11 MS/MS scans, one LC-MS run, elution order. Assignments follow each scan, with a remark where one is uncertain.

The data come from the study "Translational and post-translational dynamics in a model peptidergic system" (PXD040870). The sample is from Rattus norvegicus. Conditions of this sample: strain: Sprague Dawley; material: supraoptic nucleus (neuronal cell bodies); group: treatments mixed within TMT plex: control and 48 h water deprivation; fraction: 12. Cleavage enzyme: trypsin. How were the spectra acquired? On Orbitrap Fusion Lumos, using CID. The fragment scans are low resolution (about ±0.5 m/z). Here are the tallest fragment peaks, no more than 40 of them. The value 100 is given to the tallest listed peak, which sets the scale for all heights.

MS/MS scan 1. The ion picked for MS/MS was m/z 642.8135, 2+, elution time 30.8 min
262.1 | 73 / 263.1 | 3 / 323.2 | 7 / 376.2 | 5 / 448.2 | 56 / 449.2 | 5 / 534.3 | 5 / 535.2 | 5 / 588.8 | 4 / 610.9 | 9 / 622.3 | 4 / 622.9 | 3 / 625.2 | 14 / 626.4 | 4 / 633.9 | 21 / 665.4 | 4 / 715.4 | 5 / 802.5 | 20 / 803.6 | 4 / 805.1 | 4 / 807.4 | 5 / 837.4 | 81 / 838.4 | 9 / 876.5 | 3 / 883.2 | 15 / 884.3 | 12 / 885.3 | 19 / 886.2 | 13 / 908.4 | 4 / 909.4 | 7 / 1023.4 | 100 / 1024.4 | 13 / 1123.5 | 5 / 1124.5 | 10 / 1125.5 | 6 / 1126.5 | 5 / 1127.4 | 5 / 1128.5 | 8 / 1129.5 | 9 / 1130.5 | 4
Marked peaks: 262.1 y_2, 448.2 y_4, 909.4 y_9, 376.2 b_1, 534.3 b_3, 665.4 b_4, 837.4 b_6, 908.4 b_7, 1023.4 b_8, 633.9 p-H2O(2+), 449.2 y_4 isotope, 838.4 b_6 isotope, 1024.4 b_8 isotope
Sequence: [TMTpro]-ASAMGDAN[Deamidated]SR (very strong, 99%)
Theoretical neutral mass: 1283.6101 Da | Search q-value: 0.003 | Protein match: C2 calcium-dependent domain containing 5 (C2cd5, A0ABK0LND7)

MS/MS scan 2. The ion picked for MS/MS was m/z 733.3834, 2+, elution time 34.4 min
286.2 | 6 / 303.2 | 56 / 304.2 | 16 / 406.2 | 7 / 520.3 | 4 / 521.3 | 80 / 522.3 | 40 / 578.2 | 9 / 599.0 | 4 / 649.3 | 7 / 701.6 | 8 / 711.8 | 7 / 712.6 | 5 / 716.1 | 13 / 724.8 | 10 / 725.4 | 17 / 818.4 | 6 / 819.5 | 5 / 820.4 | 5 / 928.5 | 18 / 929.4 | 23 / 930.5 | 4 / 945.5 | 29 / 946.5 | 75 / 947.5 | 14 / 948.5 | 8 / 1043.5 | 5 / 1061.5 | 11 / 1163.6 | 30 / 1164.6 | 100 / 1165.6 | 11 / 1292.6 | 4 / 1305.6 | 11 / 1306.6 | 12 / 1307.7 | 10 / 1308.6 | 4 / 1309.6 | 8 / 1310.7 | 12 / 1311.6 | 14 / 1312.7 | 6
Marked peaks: 303.2 y_2, 945.5 y_8, 406.2 b_1, 521.3 b_2, 649.3 b_3, 819.5 b_5, 1163.6 b_8, 286.2 y_2-NH3, 928.5 y_8-NH3, 1043.5 y_9-NH3, 929.4 b_6-H2O
Sequence: [TMTpro]-TN[Deamidated]QGLQTDQR (very strong, 98%)
Theoretical neutral mass: 1464.7493 Da | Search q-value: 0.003 | Protein match: Complement C3 (C3, P01026)

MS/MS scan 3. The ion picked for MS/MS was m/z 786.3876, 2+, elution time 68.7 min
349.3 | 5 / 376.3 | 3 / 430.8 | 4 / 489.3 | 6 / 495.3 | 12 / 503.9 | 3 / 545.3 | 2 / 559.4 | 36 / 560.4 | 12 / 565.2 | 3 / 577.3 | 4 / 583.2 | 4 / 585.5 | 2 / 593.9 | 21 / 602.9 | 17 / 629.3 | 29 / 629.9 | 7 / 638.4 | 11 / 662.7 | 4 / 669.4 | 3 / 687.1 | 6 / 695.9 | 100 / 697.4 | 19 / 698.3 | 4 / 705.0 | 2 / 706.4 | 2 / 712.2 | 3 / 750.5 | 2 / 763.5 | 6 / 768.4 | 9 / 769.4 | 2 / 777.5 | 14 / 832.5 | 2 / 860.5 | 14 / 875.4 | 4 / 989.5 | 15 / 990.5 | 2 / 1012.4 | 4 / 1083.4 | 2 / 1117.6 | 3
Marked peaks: 583.2 y_5, 712.2 y_6, 875.4 y_7, 1012.4 y_8, 1083.4 y_9, 376.3 b_1, 489.3 b_2, 560.4 b_3, 697.4 b_4, 860.5 b_5, 989.5 b_6, 495.3 b_6(2+), 1117.6 b_7, 559.4 b_7(2+), 602.9 b_8(2+), 638.4 b_9(2+), 695.9 b_10(2+), 565.2 y_5-H2O, 593.9 b_8-H2O(2+), 629.3 b_9-H2O(2+), 669.4 a_4, 832.5 a_5, 777.5 p-H2O(2+), 698.3 b_4 isotope, 990.5 b_6 isotope
Sequence: [TMTpro]-AIAHYEQSADY (very strong, 99%)
Theoretical neutral mass: 1570.7588 Da | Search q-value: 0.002

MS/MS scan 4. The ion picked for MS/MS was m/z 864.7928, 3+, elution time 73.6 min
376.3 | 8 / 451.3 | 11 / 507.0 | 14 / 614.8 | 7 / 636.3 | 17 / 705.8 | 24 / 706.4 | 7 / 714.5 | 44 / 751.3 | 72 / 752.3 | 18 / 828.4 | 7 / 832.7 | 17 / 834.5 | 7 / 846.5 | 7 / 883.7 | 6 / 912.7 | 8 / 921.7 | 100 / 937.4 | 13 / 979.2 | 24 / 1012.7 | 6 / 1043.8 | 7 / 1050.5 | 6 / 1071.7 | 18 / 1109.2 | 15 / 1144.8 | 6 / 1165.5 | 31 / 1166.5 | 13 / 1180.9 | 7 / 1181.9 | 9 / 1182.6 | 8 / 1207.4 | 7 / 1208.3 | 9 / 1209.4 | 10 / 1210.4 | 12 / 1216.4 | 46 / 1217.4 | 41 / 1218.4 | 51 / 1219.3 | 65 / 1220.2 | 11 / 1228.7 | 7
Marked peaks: 451.3 y_1, 883.7 y_2, 1012.7 y_3, 507.0 y_3(2+), 1228.7 y_5, 714.5 y_7(2+), 828.4 y_9(2+), 921.7 y_11(2+), 979.2 y_12(2+), 1043.8 y_13(2+), 1109.2 y_14(2+), 376.3 b_1, 636.3 b_3, 751.3 b_4, 937.4 b_6, 1050.5 b_7, 1165.5 b_8, 1071.7 b_14(2+), 912.7 y_11-H2O(2+), 846.5 b_13-H2O(2+), 752.3 b_4 isotope, 1166.5 b_8 isotope
Sequence: [TMTpro]-AMEN[Deamidated]GEIDQASEEK[TMTpro]K[TMTpro] (very strong, 99%)
Theoretical neutral mass: 2591.3570 Da | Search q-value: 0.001 | Protein match: Oxysterol-binding protein-related protein 1 (Osbpl1a, Q8K4M9)

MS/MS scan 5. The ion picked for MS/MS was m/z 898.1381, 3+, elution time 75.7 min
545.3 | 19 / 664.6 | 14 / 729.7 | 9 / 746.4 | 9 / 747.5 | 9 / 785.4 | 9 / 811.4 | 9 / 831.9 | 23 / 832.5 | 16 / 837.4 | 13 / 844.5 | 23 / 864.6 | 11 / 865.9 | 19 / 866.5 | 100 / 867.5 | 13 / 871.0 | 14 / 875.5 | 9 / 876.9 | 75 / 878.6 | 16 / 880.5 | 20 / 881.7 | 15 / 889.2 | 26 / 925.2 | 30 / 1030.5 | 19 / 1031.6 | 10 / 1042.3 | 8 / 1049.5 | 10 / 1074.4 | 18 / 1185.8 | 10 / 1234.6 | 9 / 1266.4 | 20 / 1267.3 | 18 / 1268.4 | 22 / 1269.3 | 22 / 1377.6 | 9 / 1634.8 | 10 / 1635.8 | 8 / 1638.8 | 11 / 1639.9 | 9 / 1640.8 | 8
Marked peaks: 545.3 y_5, 832.5 y_16(2+), 664.6 b_7(2+), 1074.4 b_15(2+), 864.6 b_3-NH3
Sequence: [TMTpro]-K[TMTpro]GSM[Oxidation]ISVMSSEGNVDSPVSR picked at isotope +1 (very weak, 30%); [TMTpro]-K[TMTpro]GSMISVM[Oxidation]SSEGNVDSPVSR picked at isotope +1 (very weak, 15%)

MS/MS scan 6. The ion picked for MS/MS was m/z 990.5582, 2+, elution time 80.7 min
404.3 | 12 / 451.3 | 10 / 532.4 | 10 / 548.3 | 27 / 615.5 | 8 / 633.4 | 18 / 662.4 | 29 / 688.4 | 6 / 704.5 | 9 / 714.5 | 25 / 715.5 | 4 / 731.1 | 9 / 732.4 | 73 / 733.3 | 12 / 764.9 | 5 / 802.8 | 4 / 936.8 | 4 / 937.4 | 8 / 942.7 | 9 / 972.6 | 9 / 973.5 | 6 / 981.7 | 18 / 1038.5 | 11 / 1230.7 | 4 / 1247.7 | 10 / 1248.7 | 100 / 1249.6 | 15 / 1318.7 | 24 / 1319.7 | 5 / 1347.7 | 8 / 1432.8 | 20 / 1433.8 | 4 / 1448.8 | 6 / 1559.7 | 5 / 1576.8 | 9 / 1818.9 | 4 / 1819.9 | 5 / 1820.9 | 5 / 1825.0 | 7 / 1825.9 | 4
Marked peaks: 451.3 y_1, 548.3 y_2, 662.4 y_3, 937.4 y_5, 1038.5 y_6, 1248.7 y_8, 1347.7 y_9, 1448.8 y_10, 1576.8 y_11, 404.3 b_1, 532.4 b_2, 633.4 b_3, 732.4 b_4, 942.7 b_6, 1318.7 b_9, 1432.8 b_10, 1230.7 y_8-H2O, 1559.7 y_11-NH3, 615.5 b_3-H2O, 714.5 b_4-H2O, 704.5 a_4, 981.7 p-H2O(2+), 733.3 b_4 isotope, 1249.6 y_8 isotope, 1319.7 b_9 isotope, 1433.8 b_10 isotope
Sequence: [TMTpro]-VQTVPLTC[Carbamidomethyl]N[Deamidated]NPK[TMTpro] (very strong, 99%)
Theoretical neutral mass: 1979.1007 Da | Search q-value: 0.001

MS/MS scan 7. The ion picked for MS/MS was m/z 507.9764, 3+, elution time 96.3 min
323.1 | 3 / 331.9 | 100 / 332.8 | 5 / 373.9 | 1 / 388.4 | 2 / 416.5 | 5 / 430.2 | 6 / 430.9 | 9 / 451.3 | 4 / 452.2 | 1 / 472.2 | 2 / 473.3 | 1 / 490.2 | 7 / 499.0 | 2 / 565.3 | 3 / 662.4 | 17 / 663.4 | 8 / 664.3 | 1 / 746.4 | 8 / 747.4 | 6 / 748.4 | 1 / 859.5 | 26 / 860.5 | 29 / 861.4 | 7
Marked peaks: -
Sequence: unidentified

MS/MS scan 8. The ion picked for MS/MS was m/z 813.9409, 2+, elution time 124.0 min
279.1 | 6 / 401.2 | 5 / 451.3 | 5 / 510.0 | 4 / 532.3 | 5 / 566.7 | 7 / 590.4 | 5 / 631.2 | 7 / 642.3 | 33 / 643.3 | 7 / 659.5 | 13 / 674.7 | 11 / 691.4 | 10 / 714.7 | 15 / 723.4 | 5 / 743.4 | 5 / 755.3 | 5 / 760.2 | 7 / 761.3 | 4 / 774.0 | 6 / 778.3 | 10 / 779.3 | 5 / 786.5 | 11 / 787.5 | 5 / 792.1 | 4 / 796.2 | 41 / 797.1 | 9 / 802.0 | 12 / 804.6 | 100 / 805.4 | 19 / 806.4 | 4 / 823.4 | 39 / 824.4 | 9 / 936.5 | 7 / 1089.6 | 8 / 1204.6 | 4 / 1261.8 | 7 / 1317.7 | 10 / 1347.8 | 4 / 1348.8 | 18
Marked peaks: 823.4 y_7, 936.5 y_8, 590.4 b_3, 691.4 b_4, 804.6 b_5, 1089.6 b_8, 1317.7 b_10, 786.5 b_5-H2O, 805.4 b_5 isotope, 824.4 y_7 isotope
Sequence: [TMTpro]-TLATLPGMDLQY (very strong, 99%)
Theoretical neutral mass: 1625.8659 Da | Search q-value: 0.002 | Protein match: Protein O-linked-mannose beta-1,4-N-acetylglucosaminyltransferase 2 (Pomgnt2, Q5NDF0)

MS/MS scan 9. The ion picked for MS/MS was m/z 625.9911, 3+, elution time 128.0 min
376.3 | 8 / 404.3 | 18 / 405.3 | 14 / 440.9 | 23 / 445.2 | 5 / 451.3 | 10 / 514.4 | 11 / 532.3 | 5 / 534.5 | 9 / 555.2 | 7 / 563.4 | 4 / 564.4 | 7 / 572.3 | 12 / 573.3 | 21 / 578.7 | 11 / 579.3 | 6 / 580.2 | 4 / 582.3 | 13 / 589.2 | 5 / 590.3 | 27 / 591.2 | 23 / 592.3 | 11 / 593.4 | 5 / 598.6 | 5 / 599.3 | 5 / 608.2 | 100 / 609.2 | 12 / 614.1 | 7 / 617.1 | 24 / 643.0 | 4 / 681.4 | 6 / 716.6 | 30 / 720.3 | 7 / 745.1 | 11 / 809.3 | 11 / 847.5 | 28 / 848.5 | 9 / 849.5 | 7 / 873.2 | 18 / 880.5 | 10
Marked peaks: 445.2 y_4, 592.3 y_5, 720.3 y_6, 376.3 b_1, 681.4 b_4, 880.5 b_6, 440.9 b_6(2+), 514.4 b_7(2+), 578.7 b_8(2+), 643.0 b_9(2+), 716.6 b_10(2+), 745.1 b_11(2+), 873.2 b_13(2+), 593.4 y_5 isotope
Sequence: [TMTpro]-AGTFQAFEQFGQQL (strong, 90%)
Theoretical neutral mass: 1874.9488 Da | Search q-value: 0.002

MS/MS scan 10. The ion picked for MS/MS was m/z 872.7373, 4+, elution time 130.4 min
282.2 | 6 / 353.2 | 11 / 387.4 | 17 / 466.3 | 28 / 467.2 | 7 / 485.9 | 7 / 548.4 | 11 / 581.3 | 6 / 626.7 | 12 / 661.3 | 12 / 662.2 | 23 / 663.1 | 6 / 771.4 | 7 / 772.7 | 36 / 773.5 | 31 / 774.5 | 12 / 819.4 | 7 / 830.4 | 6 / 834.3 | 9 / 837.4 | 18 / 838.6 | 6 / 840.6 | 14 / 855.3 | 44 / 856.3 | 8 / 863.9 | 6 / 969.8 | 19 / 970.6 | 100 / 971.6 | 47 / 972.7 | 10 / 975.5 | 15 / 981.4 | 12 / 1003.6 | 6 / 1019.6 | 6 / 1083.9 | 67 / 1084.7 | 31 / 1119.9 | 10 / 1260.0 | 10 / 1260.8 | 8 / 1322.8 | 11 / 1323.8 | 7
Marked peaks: 466.3 y_4, 773.5 y_7, 387.4 y_7(2+), 1003.6 y_9, 772.7 y_14(2+), 969.8 y_18(2+), 1083.9 y_20(2+), 1260.0 y_24(2+), 661.3 b_3, 970.6 b_6, 485.9 b_6(2+), 1322.8 b_10, 662.2 b_10(2+), 467.2 y_4 isotope, 774.5 y_7 isotope, 971.6 b_6 isotope, 1323.8 b_10 isotope
Sequence: [TMTpro]-LQDPLVPIAAPMPPSIPQSN[Deamidated]LETPPLPPPR (moderate, 70%); [TMTpro]-LQDPLVPIAAPMPPSIPQ[Deamidated]SNLETPPLPPPR (very weak, 15%)

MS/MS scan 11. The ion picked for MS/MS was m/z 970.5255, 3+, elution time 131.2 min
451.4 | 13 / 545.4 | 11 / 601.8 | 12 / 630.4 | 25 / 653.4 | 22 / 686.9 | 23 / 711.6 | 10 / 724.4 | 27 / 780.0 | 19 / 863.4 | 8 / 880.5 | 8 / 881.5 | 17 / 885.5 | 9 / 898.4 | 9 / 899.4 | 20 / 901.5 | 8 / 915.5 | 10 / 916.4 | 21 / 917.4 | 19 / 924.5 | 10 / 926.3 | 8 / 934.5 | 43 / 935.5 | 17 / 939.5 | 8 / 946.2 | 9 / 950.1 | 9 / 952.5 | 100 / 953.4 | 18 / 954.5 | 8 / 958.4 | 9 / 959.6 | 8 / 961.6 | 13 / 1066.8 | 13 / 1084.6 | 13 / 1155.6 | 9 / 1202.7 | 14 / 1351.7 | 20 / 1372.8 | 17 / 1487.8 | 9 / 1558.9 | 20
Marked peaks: 451.4 y_1, 653.4 y_3, 724.4 y_4, 924.5 y_6, 1084.6 y_7, 1155.6 y_8, 1351.7 y_10, 545.4 b_8(2+), 1202.7 b_9, 630.4 b_10(2+), 1372.8 b_11, 686.9 b_11(2+), 1487.8 b_12, 1558.9 b_13, 780.0 b_13(2+), 958.4 b_7-H2O or y_16-H2O(2+)
Sequence: [TMTpro]-SAAPVMDLLGLDAPVAC[Carbamidomethyl]SIAN[Deamidated]SK[TMTpro] (strong, 85%)
Theoretical neutral mass: 2908.5535 Da | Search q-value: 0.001 | Protein match: Small ArfGAP2 (Smap2, A0A8J8XM71)